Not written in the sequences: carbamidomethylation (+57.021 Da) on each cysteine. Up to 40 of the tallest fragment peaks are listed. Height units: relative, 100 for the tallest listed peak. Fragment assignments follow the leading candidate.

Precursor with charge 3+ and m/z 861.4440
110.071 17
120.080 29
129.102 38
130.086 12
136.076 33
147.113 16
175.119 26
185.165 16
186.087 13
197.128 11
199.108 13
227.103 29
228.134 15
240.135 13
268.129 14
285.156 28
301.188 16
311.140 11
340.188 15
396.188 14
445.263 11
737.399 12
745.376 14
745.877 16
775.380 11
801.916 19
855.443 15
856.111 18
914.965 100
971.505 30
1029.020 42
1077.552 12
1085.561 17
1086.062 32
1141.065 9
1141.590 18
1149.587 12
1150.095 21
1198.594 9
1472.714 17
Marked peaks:
mz,ion
120.080,imm(F)
175.119,y1
186.087,b2
199.108,int(PE-CO)
227.103,int(PE)
228.134,int(VQ)
268.129,b3-NH3
285.156,b3
340.188,int(IPE)
396.188,b4-NH3
445.263,y3
745.376,y12^2
745.877,y12^2 iso1
775.380,y6
801.916,y13^2
855.443,p-H2O^3
914.965,y15^2
971.505,y16^2
1029.020,y17^2
1085.561,y18^2
1086.062,y18^2 iso1
1149.587,y19^2
1150.095,y19^2 iso1
1472.714,y12-NH3
Match: QGVQLDIPEIPELFIDNTDRNR - 99%
PTMs: none; Elemental formula: C112H180N32O38; Calculated monoisotopic mass: 2581.3136 Da; Precursor error: -1.3 ppm; Matched intensity: 68%; Observed mass: 2581.310 Da; Order not shown by the fragments: Q1-G2, P8-E9, P11-D16, N17-D19, R20-N21

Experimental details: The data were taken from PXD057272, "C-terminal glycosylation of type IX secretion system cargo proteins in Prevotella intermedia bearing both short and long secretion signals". organism=Prevotella intermedia ATCC 25611 = DSM 20706. The study characterises C-terminal glycosylation and signal cleavage of type IX secretion system cargo proteins in Prevotella intermedia, which carry short or long C-terminal signal domains. Membrane and outer membrane vesicle fractions were partially deglycosylated, separated by SDS-PAGE into gel segments and analysed by LC-MS/MS; culture fluid proteins below 10 kDa were analysed to locate cleavage sites. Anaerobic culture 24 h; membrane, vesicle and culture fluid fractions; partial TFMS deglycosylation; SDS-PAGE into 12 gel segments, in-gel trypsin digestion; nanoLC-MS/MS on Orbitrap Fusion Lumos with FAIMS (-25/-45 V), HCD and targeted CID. Recorded for this sample: strain: ATCC 25611; medium: brain-heart infusion and tryptic soy broth with hemin, vitamin K and cysteine; time: 24 h growth. Digestion was done with trypsin. Spectra from Orbitrap Fusion Lumos.